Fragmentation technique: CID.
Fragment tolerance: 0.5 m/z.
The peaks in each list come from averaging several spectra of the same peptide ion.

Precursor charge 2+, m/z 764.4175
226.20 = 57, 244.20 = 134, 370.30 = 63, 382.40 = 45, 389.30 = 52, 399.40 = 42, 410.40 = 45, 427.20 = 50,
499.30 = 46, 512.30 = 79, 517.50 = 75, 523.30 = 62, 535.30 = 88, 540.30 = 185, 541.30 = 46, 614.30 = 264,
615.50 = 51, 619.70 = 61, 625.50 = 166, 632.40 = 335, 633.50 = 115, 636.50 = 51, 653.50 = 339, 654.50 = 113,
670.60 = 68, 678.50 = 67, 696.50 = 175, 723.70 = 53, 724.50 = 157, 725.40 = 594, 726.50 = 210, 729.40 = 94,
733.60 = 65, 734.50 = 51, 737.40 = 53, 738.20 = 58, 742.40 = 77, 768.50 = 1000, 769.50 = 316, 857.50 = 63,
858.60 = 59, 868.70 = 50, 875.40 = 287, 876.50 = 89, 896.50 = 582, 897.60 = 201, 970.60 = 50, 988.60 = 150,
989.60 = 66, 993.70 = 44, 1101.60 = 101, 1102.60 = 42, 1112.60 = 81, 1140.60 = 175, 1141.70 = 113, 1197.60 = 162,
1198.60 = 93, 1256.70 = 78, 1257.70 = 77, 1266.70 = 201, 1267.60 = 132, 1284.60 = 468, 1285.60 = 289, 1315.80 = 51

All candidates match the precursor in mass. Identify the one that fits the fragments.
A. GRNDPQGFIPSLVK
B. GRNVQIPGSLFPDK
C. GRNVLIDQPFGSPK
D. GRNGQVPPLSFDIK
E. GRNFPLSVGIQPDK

(C)

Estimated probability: 99%
Peak annotations:
244.20: y2
535.30: y5
632.40: y6
875.40: y8
988.60: y9
1101.60: y10
427.20: b4
540.30: b5
653.50: b6
768.50: b7
896.50: b8
993.70: b9
1140.60: b10
1197.60: b11
1284.60: b12
226.20: y2-18
370.30: y4-18
614.30: y6-18
742.40: y7-18
857.50: y8-18
970.60: y9-18
523.30: b5-17
636.50: b6-17
1266.70: b12-18
399.40: a4
512.30: a5
625.50: a6
1112.60: a10
1256.70: a12
541.30: b5 iso1
633.50: y6 iso1
654.50: b6 iso1
769.50: b7 iso1
876.50: y8 iso1
897.60: b8 iso1
989.60: y9 iso1
1102.60: y10 iso1
1141.70: b10 iso1
1198.60: b11 iso1
1285.60: b12 iso1